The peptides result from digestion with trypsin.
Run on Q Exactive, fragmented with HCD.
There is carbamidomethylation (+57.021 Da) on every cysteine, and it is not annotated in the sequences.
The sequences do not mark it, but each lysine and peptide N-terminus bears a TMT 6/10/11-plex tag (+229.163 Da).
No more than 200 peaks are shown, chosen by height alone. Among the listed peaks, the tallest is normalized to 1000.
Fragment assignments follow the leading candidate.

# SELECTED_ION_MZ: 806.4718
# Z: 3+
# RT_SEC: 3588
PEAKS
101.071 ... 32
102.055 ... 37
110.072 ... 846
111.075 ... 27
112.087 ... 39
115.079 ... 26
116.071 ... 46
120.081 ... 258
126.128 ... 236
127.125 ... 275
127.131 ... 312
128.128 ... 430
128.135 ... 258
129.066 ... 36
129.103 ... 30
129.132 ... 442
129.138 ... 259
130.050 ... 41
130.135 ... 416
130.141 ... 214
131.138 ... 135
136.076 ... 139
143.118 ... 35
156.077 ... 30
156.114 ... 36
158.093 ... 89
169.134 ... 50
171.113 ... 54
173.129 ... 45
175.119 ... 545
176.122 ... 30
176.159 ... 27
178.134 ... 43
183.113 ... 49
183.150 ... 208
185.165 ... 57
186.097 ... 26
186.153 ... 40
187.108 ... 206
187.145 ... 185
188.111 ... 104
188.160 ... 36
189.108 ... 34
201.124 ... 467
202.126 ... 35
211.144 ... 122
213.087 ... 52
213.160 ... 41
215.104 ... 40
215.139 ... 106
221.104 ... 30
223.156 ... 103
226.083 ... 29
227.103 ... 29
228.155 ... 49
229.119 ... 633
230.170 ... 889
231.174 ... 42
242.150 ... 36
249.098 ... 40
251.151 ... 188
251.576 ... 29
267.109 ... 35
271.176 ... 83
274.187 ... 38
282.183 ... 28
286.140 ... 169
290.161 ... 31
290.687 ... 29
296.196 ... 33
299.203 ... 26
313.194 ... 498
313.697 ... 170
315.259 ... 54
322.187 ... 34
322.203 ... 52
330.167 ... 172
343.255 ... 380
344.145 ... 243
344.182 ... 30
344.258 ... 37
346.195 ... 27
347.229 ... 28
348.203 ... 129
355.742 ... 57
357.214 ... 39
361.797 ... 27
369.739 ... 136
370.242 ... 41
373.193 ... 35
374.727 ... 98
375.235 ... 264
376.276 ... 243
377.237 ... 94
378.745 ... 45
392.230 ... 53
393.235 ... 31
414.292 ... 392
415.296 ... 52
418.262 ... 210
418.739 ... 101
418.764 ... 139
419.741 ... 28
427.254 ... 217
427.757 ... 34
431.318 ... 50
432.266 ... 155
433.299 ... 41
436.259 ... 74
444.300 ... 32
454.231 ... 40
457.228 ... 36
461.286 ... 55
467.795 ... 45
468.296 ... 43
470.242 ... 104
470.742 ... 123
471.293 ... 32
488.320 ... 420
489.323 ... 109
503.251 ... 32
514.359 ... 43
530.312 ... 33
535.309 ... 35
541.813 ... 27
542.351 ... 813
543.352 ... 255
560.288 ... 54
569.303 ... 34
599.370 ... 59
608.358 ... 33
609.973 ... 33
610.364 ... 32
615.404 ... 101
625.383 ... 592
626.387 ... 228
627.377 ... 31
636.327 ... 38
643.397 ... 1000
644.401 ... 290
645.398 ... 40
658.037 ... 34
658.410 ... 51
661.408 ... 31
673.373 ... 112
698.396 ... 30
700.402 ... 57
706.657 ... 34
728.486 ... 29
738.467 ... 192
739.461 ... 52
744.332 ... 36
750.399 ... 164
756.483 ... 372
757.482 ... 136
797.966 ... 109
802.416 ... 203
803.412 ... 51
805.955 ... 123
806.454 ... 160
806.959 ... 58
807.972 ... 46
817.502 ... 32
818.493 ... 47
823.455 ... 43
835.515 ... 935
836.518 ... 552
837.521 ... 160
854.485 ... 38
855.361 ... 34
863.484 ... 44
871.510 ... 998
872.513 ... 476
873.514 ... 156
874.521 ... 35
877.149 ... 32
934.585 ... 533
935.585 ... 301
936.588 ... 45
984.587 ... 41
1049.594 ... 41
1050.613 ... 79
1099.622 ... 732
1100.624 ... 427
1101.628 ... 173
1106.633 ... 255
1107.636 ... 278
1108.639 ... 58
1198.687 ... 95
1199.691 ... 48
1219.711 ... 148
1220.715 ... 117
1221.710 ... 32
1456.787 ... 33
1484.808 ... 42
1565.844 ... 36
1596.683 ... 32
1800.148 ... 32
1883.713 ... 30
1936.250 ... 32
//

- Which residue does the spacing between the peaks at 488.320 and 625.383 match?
  The separation is 137.063, consistent with histidine (H) at residue mass 137.059.

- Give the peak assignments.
  b4 = 643.397 | b6 = 871.510 | y7 = 835.515 | tag ion = 230.170 | imm. H = 110.072 | b3 = 542.351 | b8 = 1099.622 | internal LD = 229.119 | y5 = 625.383 | y7 isotope = 836.518 | y1 = 175.119 | y8 = 934.585 | y5^2 = 313.194 | b6 isotope = 872.513 | internal LS = 201.124 | reporter = 129.132 | reporter = 128.128 | b8 isotope = 1100.624 | y4 = 488.320 | reporter = 130.135 | b2 = 414.292 | b1 = 343.255 | b5 = 756.483 | reporter = 127.131 | y8 isotope = 935.585 | b4 isotope = 644.401 | y10 isotope = 1107.636 | reporter = 127.125 | y3 = 375.235 | reporter = 129.138 | reporter = 128.135 | y10 = 1106.633 | b3 isotope = 543.352 | internal DLD = 344.145 | reporter = 126.128 | y5 isotope = 626.387 | reporter = 130.141 | y7^2 = 418.262 | internal PL-28 = 183.150 | internal DV-28 = 187.108 | y6 = 738.467 | internal LH = 251.151 | internal TL-28 = 187.145 | b8 2nd isotope = 1101.628 | internal TLD = 330.167 | y5^2 isotope = 313.697 | internal LGD = 286.140 | y7 2nd isotope = 837.521 | b6 2nd isotope = 873.514 | y11 = 1219.711 | y7^2 isotope = 418.764 | y6^2 = 369.739 | b5 isotope = 757.482 | reporter = 131.138 | internal PLH = 348.203 | internal PL = 211.144 | y11 isotope = 1220.715 | y4 isotope = 489.323 | internal TL = 215.139 | internal LH-28 = 223.156 | a4 = 615.404 | b9 = 1198.687 | y1-17 = 158.093 | y2-17 = 271.176 | y10 2nd isotope = 1108.639 | internal VL-28 = 185.165 | internal PLHL = 461.286 | internal LG = 171.113 | a1 = 315.259 | b2 isotope = 415.296 | b5-17 = 739.461 | internal LS-18 = 183.113 | b9 isotope = 1199.691 | y7-17 = 818.493 | y8 2nd isotope = 936.588 | internal LS-28 = 173.129 | y8^2 = 467.795 | a3 = 514.359 | y8^2 isotope = 468.296 | tag ion isotope = 231.174 | internal VL = 213.160 | b7 = 984.587 | y6^2 isotope = 370.242 | internal DV = 215.104 | imm. R-17 = 112.087 | b6-17 = 854.485 | b1 isotope = 344.258 | internal LDLD = 457.228 | internal LG-28 = 143.118 | b6 3rd isotope = 874.521 | internal LS isotope = 202.126 | y5-17 = 608.358 | y11^2 = 610.364 | y4-17 = 471.293 | y7-18 = 817.502 | y11 2nd isotope = 1221.710 | imm. Q = 101.071 | internal PLHLSI = 661.408 | y1 isotope = 176.122 | a5 = 728.486 | imm. H isotope = 111.075

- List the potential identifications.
  LAQTLDLDVLGDVPLHLSIR
Match probability: 0.99